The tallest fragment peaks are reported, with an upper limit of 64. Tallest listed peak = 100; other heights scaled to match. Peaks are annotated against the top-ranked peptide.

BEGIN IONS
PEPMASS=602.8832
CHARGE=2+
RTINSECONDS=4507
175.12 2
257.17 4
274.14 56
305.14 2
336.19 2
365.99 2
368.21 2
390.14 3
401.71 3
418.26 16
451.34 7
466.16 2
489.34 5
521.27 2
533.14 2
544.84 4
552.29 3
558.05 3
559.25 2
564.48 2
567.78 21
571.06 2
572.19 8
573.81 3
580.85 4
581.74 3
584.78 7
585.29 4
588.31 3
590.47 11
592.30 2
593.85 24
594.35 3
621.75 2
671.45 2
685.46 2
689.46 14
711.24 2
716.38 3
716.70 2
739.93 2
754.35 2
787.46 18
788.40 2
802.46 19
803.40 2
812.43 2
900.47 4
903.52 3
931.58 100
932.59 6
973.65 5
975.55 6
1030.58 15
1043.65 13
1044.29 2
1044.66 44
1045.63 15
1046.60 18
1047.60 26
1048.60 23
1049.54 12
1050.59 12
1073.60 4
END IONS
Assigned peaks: 175.12 y1+, 257.17 y2-NH3+, 274.14 y2+, 418.26 b1+, 489.34 b2+, 590.47 b3+, 593.85 parent-H2O++, 671.45 b4-H2O+, 689.46 b4+, 716.38 y6+, 787.46 y7+, 788.40 y7+ 13C, 802.46 b5+, 803.40 b5+ 13C, 931.58 b6+, 932.59 b6+ 13C, 1030.58 b7+
Potential peptides: {"(+304.21)-LATVIEVR": "99%"}
Error: +0.6 ppm | Taxon: Streptomyces formicae | Precursor neutral mass: 1203.752 Da | Order not shown by the fragments: none

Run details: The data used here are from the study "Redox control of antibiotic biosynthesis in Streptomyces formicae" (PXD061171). The material is from Streptomyces formicae. The proteins were cleaved with trypsin. Precursors were fragmented using CID; instrument: Orbitrap Eclipse. Fragment m/z values are accurate only to about 0.5.